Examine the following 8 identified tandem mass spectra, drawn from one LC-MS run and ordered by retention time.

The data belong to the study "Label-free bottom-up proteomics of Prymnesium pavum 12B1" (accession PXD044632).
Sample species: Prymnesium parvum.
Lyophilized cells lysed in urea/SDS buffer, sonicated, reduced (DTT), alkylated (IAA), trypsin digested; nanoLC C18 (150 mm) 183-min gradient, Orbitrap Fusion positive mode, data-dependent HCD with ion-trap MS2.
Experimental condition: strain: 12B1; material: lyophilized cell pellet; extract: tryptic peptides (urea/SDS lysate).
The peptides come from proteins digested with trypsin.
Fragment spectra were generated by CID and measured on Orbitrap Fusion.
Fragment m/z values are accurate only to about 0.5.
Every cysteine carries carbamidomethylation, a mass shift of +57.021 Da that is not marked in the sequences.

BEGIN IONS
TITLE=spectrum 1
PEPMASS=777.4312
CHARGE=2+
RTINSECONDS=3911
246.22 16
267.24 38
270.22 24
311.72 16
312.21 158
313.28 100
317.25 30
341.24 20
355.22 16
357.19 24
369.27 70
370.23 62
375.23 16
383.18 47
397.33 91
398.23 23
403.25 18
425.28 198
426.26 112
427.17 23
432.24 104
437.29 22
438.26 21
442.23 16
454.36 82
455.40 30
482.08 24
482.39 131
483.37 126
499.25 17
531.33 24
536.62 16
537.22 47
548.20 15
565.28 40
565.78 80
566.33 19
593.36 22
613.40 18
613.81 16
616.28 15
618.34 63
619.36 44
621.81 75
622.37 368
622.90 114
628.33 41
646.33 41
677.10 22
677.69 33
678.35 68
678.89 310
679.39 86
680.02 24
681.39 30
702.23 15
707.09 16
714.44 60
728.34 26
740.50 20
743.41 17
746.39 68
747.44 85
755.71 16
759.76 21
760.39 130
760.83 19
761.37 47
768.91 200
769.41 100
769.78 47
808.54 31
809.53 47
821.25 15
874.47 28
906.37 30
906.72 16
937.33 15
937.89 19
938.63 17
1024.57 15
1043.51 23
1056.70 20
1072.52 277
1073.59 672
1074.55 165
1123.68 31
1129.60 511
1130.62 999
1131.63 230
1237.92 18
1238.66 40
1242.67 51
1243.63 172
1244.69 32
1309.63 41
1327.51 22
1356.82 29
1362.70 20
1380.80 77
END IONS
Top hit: VVIIGPTQQSVDAAR (99%)
Formula: C67H116N20O22; Monoisotopic mass: 1552.8573 Da; Precursor mass error: -6.1 ppm; Protein's organism: Prymnesium parvum; Observed mass: 1552.848 Da
Assigned peaks: 317.25: y3 | 432.24: y4 | 531.33: y5 | 618.34: y6 | 746.39: y7 | 874.47: y8 | 1072.52: y10 | 1129.60: y11 | 565.28: y11++ | 1242.67: y12 | 621.81: y12++ | 678.35: y13++ | 312.21: b3 | 425.28: b4 | 482.39: b5 | 808.54: b8 | 728.34: y7-H2O | 1362.70: b14-NH3 | 397.33: a4 | 454.36: a5 | 769.41: prec-NH3++

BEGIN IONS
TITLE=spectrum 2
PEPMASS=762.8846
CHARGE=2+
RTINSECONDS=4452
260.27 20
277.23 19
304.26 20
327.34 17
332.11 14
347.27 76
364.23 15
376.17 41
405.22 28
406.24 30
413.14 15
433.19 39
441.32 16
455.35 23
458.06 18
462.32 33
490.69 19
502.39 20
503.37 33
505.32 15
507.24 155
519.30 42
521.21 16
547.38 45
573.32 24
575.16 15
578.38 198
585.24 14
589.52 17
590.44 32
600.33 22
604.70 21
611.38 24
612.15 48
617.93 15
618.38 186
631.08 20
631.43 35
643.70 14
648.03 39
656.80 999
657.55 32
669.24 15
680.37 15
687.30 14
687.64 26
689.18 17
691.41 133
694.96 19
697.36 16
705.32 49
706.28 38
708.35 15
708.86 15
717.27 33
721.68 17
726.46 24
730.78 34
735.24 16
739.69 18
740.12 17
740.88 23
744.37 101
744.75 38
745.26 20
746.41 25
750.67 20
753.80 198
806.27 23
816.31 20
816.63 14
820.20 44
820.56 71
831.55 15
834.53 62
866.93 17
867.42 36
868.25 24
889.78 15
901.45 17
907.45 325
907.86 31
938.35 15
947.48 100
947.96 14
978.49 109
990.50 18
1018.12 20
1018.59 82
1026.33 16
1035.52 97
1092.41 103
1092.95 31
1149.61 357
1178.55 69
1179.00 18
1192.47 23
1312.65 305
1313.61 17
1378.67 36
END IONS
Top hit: IVYGGGASEIACSIK (99%)
Formula: C66H109N17O22S; Monoisotopic mass: 1523.7654 Da; Precursor mass error: -7.0 ppm; Protein's organism: Prymnesium parvum; Observed mass: 1523.755 Da
Assigned peaks: 260.27: y2 | 347.27: y3 | 507.24: y4 | 578.38: y5 | 691.41: y6 | 820.56: y7 | 907.45: y8 | 978.49: y9 | 1035.52: y10 | 1092.41: y11 | 1149.61: y12 | 1312.65: y13 | 656.80: y13++ | 376.17: b3 | 433.19: b4 | 547.38: b6 | 618.38: b7 | 705.32: b8 | 834.53: b9 | 947.48: b10 | 1018.59: b11 | 1178.55: b12 | 1378.67: b14 | 600.33: b7-H2O | 816.31: b9-H2O | 405.22: a4 | 462.32: a5 | 519.30: a6 | 753.80: prec-H2O++ | 1313.61: y13 isotope

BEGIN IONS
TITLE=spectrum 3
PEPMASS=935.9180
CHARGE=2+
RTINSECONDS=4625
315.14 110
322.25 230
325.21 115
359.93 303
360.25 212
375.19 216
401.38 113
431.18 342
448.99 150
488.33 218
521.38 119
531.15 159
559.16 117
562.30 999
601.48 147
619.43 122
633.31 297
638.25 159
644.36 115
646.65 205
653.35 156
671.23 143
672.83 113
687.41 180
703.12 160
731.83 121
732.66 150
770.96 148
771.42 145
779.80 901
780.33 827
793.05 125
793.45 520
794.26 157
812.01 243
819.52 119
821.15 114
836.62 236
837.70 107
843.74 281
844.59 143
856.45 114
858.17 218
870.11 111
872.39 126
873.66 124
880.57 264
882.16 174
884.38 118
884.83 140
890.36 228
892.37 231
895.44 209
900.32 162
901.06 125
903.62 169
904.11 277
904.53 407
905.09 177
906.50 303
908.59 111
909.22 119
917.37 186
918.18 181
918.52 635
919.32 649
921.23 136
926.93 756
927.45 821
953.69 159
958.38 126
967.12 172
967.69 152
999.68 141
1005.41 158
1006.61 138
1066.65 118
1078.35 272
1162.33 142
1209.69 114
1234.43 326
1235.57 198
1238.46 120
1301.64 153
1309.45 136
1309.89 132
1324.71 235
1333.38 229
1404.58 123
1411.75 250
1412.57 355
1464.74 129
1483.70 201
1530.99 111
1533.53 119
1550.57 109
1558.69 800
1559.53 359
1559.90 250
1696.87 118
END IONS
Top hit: LAGFASDGM[Oxidation]VLCASNADR (98%)
Formula: C76H123N23O28S2; Monoisotopic mass: 1869.8349 Da; Precursor mass error: -7.2 ppm; Protein's organism: Prymnesium parvum; Observed mass: 1869.821 Da
Assigned peaks: 562.30: y5 | 633.31: y6 | 793.45: y7 | 906.50: y8 | 1005.41: y9 | 1209.69: y11 | 1324.71: y12 | 1411.75: y13 | 1238.46: b12 | 1309.45: b13 | 1696.87: b17 | 644.36: b7-H2O | 926.93: prec-H2O++ | 794.26: y7 isotope

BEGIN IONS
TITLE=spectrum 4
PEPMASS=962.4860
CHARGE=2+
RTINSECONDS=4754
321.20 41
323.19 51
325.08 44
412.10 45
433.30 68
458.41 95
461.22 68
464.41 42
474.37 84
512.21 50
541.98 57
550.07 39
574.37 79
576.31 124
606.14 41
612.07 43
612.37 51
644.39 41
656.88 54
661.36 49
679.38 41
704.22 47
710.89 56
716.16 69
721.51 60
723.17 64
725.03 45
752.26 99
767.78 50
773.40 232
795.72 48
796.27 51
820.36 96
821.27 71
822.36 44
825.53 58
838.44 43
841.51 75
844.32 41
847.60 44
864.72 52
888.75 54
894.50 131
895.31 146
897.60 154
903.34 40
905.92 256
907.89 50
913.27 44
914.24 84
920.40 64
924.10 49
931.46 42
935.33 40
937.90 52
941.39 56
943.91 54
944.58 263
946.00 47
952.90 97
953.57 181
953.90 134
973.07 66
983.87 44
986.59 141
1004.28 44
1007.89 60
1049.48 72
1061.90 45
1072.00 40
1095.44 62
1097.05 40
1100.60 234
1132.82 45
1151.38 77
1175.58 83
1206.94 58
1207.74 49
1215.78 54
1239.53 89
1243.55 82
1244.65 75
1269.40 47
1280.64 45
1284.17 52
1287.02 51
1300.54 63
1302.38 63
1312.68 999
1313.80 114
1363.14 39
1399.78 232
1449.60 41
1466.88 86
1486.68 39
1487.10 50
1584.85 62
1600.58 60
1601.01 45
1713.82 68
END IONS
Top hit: IPLNSSPDNNVEADALVR (99%)
Formula: C81H134N24O30; Monoisotopic mass: 1922.9698 Da; Precursor mass error: -6.4 ppm; Protein's organism: Prymnesium parvum; Observed mass: 1922.957 Da
Assigned peaks: 458.41: y4 | 644.39: y6 | 773.40: y7 | 986.59: y9 | 1100.60: y10 | 1215.78: y11 | 1312.68: y12 | 656.88: y12++ | 1399.78: y13 | 1486.68: y14 | 1713.82: y16 | 905.92: y17++ | 612.37: b6 | 1280.64: b12 | 1466.88: b14 | 953.57: prec-H2O++ | 1313.80: y12 isotope

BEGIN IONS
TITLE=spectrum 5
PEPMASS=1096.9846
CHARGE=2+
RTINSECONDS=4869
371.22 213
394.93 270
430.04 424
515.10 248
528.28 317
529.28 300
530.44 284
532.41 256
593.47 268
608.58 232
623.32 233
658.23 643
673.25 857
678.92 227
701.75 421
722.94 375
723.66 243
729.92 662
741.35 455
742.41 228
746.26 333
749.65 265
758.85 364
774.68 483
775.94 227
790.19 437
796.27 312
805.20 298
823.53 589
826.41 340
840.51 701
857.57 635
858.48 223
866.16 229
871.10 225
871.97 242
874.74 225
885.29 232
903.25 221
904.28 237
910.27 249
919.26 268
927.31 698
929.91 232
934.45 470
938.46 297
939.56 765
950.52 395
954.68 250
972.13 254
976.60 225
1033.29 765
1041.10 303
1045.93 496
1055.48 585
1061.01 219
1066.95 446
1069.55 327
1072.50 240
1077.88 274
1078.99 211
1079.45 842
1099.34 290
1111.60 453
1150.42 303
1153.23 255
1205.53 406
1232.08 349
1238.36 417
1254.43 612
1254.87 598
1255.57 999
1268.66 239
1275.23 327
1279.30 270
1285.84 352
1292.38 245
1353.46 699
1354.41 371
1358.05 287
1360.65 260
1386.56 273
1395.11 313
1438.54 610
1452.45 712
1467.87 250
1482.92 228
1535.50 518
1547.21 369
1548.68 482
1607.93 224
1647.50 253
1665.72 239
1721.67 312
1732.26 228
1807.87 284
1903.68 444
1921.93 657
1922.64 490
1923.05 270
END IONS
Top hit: EILQAADVVCCTCSAAGDPR (99%)
Formula: C87H145N27O33S3; Monoisotopic mass: 2191.9660 Da; Precursor mass error: -5.2 ppm; Protein's organism: Prymnesium parvum; Observed mass: 2191.955 Da
Assigned peaks: 515.10: y5 | 673.25: y7 | 934.45: y9 | 1254.43: y11 | 1353.46: y12 | 1452.45: y13 | 741.35: b7 | 840.51: b8 | 939.56: b9 | 1099.34: b10 | 1360.65: b12 | 1607.93: b14 | 1921.93: b18 | 742.41: b7 isotope | 1354.41: y12 isotope

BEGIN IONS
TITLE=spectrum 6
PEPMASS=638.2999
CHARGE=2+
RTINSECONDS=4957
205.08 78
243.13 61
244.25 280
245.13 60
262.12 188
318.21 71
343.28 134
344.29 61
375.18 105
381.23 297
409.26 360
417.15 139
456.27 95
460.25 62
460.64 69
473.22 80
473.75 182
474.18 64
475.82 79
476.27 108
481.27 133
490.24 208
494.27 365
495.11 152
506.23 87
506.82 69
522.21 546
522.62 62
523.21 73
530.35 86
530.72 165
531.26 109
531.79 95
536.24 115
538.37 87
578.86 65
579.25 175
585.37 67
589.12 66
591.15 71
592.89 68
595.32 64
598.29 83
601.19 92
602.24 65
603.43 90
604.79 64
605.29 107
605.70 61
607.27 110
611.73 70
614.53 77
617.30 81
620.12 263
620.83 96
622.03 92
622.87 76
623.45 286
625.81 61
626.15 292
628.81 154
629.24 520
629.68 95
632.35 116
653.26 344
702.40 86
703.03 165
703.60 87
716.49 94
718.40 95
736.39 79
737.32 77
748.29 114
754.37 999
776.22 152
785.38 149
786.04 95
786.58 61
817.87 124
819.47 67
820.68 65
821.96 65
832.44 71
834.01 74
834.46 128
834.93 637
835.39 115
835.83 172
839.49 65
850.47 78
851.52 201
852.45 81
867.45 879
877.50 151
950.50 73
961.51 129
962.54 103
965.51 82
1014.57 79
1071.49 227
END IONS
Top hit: GFGFITYDNNK (99%)
Formula: C59H82N14O18; Monoisotopic mass: 1274.5932 Da; Precursor mass error: -6.2 ppm; Protein's organism: Prymnesium parvum; Observed mass: 1274.585 Da
Assigned peaks: 375.18: y3 | 490.24: y4 | 653.26: y5 | 754.37: y6 | 867.45: y7 | 1014.57: y8 | 1071.49: y9 | 536.24: y9++ | 205.08: b2 | 262.12: b3 | 409.26: b4 | 522.21: b5 | 623.45: b6 | 243.13: y2-H2O | 473.22: y4-NH3 | 736.39: y6-H2O | 850.47: y7-NH3 | 605.29: b6-H2O | 381.23: a4 | 595.32: a6 | 629.24: prec-H2O++

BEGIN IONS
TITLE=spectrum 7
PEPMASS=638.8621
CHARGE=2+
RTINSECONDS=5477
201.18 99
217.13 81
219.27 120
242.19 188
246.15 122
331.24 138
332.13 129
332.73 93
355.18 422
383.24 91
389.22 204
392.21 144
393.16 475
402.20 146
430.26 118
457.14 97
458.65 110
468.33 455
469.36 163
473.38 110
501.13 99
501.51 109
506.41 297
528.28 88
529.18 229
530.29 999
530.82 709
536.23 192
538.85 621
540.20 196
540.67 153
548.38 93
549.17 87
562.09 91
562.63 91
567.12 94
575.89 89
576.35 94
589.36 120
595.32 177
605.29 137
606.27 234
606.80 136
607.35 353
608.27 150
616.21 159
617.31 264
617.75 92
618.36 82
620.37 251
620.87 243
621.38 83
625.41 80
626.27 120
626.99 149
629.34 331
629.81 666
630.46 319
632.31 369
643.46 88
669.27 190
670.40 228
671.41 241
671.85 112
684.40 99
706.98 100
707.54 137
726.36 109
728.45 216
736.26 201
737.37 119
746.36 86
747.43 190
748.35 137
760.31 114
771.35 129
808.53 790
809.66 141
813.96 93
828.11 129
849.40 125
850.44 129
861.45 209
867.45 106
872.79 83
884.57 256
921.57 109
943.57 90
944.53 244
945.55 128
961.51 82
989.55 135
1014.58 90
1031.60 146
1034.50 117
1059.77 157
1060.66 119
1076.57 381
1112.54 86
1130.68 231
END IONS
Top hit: SLSQNLQLFVK (99%)
Formula: C58H97N15O17; Monoisotopic mass: 1275.7187 Da; Precursor mass error: -7.1 ppm; Protein's organism: Prymnesium parvum; Observed mass: 1275.710 Da
Assigned peaks: 246.15: y2 | 393.16: y3 | 506.41: y4 | 747.43: y6 | 989.55: y8 | 1076.57: y9 | 538.85: y9++ | 201.18: b2 | 530.29: b5 | 643.46: b6 | 771.35: b7 | 884.57: b8 | 1031.60: b9 | 1130.68: b10 | 625.41: b6-H2O | 867.45: b8-NH3 | 1014.58: b9-NH3 | 629.81: prec-H2O++

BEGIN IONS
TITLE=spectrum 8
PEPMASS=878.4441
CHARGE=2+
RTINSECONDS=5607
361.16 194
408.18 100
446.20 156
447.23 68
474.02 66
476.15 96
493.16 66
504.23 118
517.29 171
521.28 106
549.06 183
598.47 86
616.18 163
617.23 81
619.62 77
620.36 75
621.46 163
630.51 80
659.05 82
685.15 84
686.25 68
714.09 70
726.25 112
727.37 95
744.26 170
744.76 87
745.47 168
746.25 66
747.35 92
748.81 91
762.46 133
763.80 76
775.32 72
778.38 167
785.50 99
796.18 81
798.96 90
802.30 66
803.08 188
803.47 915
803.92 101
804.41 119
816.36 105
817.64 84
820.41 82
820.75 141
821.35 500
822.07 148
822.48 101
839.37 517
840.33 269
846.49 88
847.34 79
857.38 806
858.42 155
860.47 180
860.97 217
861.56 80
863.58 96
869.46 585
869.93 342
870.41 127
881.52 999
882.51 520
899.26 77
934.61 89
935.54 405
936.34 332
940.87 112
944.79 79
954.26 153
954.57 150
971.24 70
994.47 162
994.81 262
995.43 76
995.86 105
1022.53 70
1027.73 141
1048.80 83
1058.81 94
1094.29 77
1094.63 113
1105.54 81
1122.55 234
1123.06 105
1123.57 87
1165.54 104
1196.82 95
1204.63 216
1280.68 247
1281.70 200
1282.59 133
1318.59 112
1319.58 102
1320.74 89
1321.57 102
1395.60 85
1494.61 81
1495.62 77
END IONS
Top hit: ATSTDGTQIPYFIVSR (99%)
Formula: C78H122N20O26; Monoisotopic mass: 1754.8839 Da; Precursor mass error: -5.8 ppm; Protein's organism: Prymnesium parvum; Observed mass: 1754.874 Da
Assigned peaks: 621.46: y5 | 881.52: y7 | 994.47: y8 | 1122.55: y9 | 1280.68: y11 | 476.15: b5 | 762.46: b8 | 616.18: b7-H2O | 744.26: b8-H2O | 857.38: b9-H2O | 361.16: b4 or y3 | 1395.60: b13 or y12 | 869.46: prec-H2O++ | 617.23: b7-H2O isotope | 858.42: b9-H2O isotope | 882.51: y7 isotope | 1281.70: y11 isotope